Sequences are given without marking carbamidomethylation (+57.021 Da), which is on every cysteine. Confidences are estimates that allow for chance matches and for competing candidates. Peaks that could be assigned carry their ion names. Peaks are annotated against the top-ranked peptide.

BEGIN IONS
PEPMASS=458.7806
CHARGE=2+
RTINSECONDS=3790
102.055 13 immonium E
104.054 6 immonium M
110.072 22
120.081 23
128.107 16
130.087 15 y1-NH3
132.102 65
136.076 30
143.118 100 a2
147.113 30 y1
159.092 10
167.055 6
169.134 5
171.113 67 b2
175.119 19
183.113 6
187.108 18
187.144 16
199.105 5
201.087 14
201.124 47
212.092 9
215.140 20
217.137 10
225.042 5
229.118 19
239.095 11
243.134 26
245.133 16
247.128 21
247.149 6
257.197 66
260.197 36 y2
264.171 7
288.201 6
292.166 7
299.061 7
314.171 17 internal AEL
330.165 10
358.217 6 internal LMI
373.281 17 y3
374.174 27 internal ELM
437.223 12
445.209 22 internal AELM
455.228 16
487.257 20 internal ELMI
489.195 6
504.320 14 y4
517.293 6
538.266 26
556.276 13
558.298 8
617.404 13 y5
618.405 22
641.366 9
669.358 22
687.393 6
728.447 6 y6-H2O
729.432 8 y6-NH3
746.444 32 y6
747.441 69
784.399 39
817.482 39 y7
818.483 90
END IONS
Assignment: VAELMILK - 0.99
Modified residues: none
Mass error: +0.4 ppm
Bonds covered: 7 of 7
From protein: Cilia- and flagella-associated protein 43 (Dmel\CG17687, Q9VU57)
Position in protein: 1110-1117
Stretches of unproven order: none

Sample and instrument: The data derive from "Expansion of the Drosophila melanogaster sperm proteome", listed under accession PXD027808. Sample species: Drosophila melanogaster. Sample details: strain: w1118; material: sperm from seminal vesicles; time: 7 days old; medium: cornmeal medium. Cleaved with trypsin. Analysis was carried out on Q Exactive.